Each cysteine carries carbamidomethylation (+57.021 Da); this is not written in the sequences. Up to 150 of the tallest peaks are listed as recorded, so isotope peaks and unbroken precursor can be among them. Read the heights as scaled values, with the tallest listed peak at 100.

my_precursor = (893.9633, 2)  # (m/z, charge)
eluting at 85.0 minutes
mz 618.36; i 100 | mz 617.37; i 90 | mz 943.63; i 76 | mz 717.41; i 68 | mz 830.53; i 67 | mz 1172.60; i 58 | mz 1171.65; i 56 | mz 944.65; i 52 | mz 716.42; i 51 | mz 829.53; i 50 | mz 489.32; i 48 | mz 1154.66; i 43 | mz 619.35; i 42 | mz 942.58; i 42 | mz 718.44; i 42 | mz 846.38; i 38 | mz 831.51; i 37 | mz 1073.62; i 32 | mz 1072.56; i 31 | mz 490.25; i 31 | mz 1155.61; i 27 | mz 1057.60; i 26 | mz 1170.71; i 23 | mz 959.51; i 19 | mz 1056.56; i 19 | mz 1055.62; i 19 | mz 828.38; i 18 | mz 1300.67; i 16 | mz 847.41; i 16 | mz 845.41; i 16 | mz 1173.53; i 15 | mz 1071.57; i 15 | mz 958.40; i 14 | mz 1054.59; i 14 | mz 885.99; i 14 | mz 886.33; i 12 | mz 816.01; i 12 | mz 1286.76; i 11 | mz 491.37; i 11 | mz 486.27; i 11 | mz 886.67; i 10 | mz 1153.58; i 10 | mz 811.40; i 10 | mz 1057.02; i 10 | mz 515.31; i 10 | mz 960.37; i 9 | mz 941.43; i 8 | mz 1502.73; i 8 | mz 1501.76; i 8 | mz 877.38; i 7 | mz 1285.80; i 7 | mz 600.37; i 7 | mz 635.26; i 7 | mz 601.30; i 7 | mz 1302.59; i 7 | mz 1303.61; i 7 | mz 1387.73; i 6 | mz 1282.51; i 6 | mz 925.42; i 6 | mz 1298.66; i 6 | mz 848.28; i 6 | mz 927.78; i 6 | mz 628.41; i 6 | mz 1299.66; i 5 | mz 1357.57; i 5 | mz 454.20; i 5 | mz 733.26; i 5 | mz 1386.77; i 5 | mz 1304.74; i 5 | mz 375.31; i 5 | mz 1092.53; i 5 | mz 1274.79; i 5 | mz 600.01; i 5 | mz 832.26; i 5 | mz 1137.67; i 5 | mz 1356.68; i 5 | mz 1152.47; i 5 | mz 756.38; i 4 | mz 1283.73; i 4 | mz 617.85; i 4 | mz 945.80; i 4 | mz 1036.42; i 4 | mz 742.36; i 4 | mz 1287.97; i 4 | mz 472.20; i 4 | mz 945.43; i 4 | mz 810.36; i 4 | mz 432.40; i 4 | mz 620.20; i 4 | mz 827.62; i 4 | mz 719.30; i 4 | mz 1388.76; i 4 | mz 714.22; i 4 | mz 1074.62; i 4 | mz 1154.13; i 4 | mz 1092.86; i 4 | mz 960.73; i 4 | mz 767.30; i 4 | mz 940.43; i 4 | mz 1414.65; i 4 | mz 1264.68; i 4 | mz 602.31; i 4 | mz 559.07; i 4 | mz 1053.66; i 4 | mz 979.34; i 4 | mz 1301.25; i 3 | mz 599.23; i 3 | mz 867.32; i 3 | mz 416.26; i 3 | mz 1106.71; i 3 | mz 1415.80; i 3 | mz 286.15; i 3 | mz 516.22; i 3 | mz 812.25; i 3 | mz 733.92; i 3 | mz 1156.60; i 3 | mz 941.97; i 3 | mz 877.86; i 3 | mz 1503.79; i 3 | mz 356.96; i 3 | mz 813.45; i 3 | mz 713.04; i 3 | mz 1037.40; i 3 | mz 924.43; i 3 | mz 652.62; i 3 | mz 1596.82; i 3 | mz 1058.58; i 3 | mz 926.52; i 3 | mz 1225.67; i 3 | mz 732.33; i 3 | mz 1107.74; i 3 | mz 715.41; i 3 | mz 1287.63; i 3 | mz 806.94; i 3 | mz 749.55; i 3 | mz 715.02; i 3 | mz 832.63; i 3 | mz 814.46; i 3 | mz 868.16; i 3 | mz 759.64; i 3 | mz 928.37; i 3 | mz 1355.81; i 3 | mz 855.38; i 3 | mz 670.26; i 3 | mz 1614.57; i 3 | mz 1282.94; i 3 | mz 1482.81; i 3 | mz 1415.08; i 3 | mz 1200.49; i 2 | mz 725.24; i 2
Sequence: SAQDTDNILLVQGGSLR
P(correct): 99%
Competing matches: none found
Modified residues: none
Formula: C74H127N23O28
Explained intensity: 32%
Cleavages seen: 9 of 16
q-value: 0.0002
Organism: Prymnesium parvum
Order not shown by the fragments: S1-D6, S15-R17
Explained peaks:
- 618.36: b6
- 617.37: y6
- 716.42: y7
- 829.53: y8
- 489.32: y5
- 619.35: b6 13C
- 942.58: y9
- 1170.71: b11
- 1055.62: y10
- 828.38: b8-NH3
- 845.41: b8
- 1071.57: b10
- 958.40: b9
- 1054.59: b10-NH3
- 486.27: b5-NH3
- 1153.58: b11-NH3
- 941.43: b9-NH3
- 1298.66: b12
- 1299.66: b12 13C
- 375.31: y3
- 432.40: y4
- 714.22: b7-H2O
- 940.43: b9-H2O
- 732.33: b7
- 1355.81: b13

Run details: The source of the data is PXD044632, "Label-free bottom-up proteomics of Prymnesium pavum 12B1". Sample species: Prymnesium parvum. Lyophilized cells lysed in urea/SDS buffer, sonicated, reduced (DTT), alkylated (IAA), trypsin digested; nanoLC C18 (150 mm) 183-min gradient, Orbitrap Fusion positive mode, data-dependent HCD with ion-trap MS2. The sample: strain: 12B1; material: lyophilized cell pellet; extract: tryptic peptides (urea/SDS lysate). enzyme=trypsin. The instrument was Orbitrap Fusion, and the fragmentation method was CID. Fragment masses are of low resolution, good to about 0.5 m/z.